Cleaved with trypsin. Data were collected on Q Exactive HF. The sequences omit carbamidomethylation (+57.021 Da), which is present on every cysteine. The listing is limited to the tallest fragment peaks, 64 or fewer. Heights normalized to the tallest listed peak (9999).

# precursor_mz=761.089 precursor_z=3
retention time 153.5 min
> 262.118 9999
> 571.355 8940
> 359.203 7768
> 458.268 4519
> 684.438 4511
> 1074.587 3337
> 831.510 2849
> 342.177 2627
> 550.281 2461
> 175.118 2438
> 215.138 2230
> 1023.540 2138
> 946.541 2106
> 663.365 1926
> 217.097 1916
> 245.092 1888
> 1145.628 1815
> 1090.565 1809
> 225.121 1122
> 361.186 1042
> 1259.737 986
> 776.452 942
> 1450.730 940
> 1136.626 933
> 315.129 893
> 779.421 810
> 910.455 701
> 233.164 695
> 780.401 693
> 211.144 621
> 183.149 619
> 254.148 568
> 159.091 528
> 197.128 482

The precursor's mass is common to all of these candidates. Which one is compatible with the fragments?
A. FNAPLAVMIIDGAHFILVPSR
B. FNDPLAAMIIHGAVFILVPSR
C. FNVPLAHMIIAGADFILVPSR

Answer: C
Matches (b and y ions) = 8 for A, 8 for B and 15 for C.

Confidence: secure
Ions assigned: 175.118 is y1, 183.149 is PL-CO internal, 197.128 is VP internal, 211.144 is PL internal, 245.092 is b2-NH3, 262.118 is b2, 315.129 is AGAD internal, 342.177 is y3-NH3, 359.203 is y3, 361.186 is b3, 458.268 is y4, 550.281 is PLAHM internal, 571.355 is y5, 663.365 is PLAHMI internal, 684.438 is y6, 779.421 is b7, 831.510 is y7, 910.455 is b8, 946.541 is y8, 1023.540 is b9, 1074.587 is y10, 1136.626 is b10, 1145.628 is y11